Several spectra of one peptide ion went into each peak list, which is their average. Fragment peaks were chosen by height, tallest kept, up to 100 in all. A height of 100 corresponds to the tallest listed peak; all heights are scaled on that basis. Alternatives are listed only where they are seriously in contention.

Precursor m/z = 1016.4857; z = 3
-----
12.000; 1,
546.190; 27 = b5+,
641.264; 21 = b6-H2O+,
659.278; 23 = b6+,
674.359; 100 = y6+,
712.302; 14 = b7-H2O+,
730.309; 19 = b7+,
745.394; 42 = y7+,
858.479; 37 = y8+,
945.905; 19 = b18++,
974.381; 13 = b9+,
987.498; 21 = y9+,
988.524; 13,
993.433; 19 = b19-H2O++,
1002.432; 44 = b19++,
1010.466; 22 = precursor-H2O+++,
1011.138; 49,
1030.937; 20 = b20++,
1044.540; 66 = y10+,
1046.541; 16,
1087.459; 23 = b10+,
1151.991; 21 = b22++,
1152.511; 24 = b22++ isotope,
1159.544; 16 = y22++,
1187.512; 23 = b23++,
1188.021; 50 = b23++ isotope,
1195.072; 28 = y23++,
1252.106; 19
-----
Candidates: {"EATEDLAEDLSEGEKGDTIGELAPVETTK": "good, 90%"}
Molecular formula: C127H207N31O55
Calculated monoisotopic mass: 3046.4354 Da
Intensity explained: 88%
From protein: Sucrose-phosphate synthase (SPS, P31927)
Species: Zea mays
Order not fixed by the main ion series: E1-D5, E8-D9, S11-T18, P24-K29

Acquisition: Species of origin: Zea mays. The method of fragmentation was CID.